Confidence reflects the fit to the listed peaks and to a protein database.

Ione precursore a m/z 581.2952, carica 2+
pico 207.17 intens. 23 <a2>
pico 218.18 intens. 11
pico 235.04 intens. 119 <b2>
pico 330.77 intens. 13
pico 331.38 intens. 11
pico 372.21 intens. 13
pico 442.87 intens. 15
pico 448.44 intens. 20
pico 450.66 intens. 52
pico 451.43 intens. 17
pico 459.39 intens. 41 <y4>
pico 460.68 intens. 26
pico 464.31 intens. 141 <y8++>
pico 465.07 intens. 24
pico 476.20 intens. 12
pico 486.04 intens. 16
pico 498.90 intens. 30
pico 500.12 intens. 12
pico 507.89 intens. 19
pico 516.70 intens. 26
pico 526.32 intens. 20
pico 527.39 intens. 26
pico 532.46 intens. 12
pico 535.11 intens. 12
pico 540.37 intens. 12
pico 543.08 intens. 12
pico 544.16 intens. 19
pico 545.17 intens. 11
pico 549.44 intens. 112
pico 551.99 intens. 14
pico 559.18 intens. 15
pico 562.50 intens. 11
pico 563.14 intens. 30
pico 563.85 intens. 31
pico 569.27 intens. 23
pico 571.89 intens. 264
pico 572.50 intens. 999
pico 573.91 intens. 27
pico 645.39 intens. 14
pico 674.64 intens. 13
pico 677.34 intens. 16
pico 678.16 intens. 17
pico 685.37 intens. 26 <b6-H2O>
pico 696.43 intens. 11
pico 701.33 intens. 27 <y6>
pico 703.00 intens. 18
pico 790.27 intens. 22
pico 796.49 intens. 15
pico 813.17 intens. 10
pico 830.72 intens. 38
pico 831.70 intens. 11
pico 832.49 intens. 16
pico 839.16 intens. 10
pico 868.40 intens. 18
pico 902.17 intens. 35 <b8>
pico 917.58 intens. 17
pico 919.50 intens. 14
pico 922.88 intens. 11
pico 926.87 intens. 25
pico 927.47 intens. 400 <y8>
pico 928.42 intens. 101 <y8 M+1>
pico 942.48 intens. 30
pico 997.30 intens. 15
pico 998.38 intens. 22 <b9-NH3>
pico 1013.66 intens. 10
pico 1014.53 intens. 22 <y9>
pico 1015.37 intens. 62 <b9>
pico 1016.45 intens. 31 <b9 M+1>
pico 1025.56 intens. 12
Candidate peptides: {"M[+15.9949]SPEELQAIK": "99%"}
PTMs: oxidation on M1 | Molecular formula: C49H84N12O18S | Calculated monoisotopic mass: 1160.5747 Da | Error: +1.0 ppm | Protein match: Aspartyl beta-hydroxylase (CPZ25_014835, A0A4P9CAE0) | Taxon: Eubacterium maltosivorans | Measured neutral mass: 1160.576 Da | Order not fixed by the main ion series: P3-E4, E5-L6, Q7-A8

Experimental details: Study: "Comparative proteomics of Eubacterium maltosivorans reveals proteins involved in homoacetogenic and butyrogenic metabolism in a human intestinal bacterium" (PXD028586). Sampled organism(s): Eubacterium maltosivorans. Sample conditions: material: cells; time: late exponential phase. Digestion protease: trypsin. MS2 spectra: CID, acquired on LTQ Orbitrap. Fragment masses are of low resolution, good to about 0.5 m/z.